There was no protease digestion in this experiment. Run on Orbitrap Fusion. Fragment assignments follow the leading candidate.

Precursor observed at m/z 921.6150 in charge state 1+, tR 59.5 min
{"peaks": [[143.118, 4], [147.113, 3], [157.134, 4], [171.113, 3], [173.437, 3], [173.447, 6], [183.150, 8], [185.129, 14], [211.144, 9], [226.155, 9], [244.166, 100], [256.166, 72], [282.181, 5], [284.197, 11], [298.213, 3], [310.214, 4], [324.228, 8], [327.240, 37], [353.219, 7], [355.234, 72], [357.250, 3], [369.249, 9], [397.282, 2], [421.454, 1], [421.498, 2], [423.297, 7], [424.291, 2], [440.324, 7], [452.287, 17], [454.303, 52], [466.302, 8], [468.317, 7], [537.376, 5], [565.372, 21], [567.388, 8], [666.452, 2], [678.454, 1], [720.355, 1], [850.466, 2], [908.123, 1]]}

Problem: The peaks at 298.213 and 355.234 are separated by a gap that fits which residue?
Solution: A difference of 57.021 is observed; it matches glycine (G), residue mass 57.021.

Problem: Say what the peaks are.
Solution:
147.113 → y(1) +K
244.166 → y(2) +P
357.250 → y(3) +I
454.303 → y(4) +P
567.388 → y(5) +L
185.129 → b(2) +IA
298.213 → b(3) +L
355.234 → b(4) +G
468.317 → b(5) +L
565.372 → b(6) +P
678.454 → b(7) +I
226.155 → y(2)-H2O
157.134 → a(2)
327.240 → a(4)
440.324 → a(5)
537.376 → a(6)
143.118 → int. LG-CO
171.113 → int. LG
183.150 → int. LP-CO
211.144 → int. LP
284.197 → int. LGL
324.228 → int. LPI

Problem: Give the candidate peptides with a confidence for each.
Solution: {"IALGLPIPK": "near certain"}

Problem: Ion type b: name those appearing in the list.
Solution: b2, b3, b4, b5, b6 and b7.

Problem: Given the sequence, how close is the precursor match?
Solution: theoretical_mz=921.6132; error=+2.0 ppm.

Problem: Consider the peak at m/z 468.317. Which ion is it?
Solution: The ion observed at m/z 468.317 is b(5). It represents the first 5 residues (IALGL), charge 1+.